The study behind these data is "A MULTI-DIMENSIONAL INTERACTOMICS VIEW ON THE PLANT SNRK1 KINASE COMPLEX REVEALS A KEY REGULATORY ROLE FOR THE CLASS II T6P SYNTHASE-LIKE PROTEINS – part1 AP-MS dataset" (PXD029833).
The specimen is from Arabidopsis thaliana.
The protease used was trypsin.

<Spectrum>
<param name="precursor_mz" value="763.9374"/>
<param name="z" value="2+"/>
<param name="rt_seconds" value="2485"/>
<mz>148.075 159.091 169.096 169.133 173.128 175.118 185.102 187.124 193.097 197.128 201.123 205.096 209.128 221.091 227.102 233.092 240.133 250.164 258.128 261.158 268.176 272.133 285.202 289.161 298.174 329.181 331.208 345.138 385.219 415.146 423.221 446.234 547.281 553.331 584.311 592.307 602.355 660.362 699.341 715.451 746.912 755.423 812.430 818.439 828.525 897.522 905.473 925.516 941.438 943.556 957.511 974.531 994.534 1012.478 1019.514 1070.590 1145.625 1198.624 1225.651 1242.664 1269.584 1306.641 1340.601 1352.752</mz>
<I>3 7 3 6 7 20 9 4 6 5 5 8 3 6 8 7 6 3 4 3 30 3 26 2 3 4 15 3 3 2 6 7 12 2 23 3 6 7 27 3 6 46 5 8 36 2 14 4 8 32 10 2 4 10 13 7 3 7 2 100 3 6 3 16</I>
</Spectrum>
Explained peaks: 175.118 -> y1+ | 289.161 -> y2+ | 602.355 -> y5+ | 715.451 -> y6+ | 828.525 -> y7+ | 943.556 -> y8+ | 1145.625 -> y10+ | 1242.664 -> y11+ | 285.202 -> b2+ | 584.311 -> b5+ | 699.341 -> b6+ | 812.430 -> b7+ | 925.516 -> b8+ | 1352.752 -> b12+ | 272.133 -> y2-NH3+ | 385.219 -> y3-NH3+ | 1225.651 -> y11-NH3+ | 268.176 -> b2-NH3+ | 994.534 -> b9-H2O+ | 755.423 -> precursor-NH3++ | 173.128 -> int IS-CO | 201.123 -> int IS | 415.146 -> int PSDD
Likeliest peptide: KRPSDDLISLLNR (secure, 99%)
Modifications: none | Calculated mass: 1525.8576 Da | Error: +1.7 ppm | Explained intensity: 62% | Precursor neutral mass: 1525.860 Da | Residues whose order the peaks leave open: K1-R2, S4-D5, S9-L11